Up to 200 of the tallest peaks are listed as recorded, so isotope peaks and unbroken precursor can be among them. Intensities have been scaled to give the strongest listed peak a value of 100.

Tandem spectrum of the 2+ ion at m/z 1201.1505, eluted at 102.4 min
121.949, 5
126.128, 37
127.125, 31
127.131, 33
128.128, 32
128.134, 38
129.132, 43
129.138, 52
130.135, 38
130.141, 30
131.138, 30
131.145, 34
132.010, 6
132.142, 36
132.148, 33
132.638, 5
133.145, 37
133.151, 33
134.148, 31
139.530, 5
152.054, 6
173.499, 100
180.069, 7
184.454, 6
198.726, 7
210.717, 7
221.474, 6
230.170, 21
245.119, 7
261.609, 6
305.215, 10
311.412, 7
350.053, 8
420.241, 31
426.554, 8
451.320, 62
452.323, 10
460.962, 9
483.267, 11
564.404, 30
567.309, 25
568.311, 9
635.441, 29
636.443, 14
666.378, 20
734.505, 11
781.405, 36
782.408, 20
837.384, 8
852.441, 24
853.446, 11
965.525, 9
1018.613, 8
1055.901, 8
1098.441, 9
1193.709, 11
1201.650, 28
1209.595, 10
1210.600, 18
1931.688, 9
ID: [TMTpro]-DFVDALEDSLEEVALK[TMTpro], very strong, 99%
Modifications: a TMTpro tag on the N-terminus and a TMTpro tag on K16 | Monoisotopic mass: 2400.2921 Da | Precursor mass error: -2.4 ppm | Bonds covered: 11 of 15 | Species: Rattus norvegicus | Measured neutral mass: 2400.286 Da
Annotation: y1 +K[TMTpro] 451.320, y2 +L 564.404, y3 +A 635.441, y4 +V 734.505, b1 +[TMTpro]-D 420.241, b2 +F 567.309, b3 +V 666.378, b4 +D 781.405, b5 +A 852.441, b6 +L 965.525, b8 +ED 1209.595, intact tag 305.215, tag reporter 126.128, tag reporter 127.125, tag reporter 127.131, tag reporter 128.128, tag reporter 128.134, tag reporter 129.132, tag reporter 129.138, tag reporter 130.135, tag reporter 130.141, tag reporter 131.138, tag reporter 131.145, tag reporter 132.142, tag reporter 132.148, tag reporter 133.145, tag reporter 133.151, tag reporter 134.148, y1 13C 452.323, b2 13C 568.311, y3 13C 636.443, b4 13C 782.408, b5 13C 853.446

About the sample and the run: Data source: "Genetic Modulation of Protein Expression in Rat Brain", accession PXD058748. The sample material stems from Rattus norvegicus. The sample: material: whole brain. The protease used was trypsin. The instrument was Orbitrap Fusion, and the fragmentation method was HCD.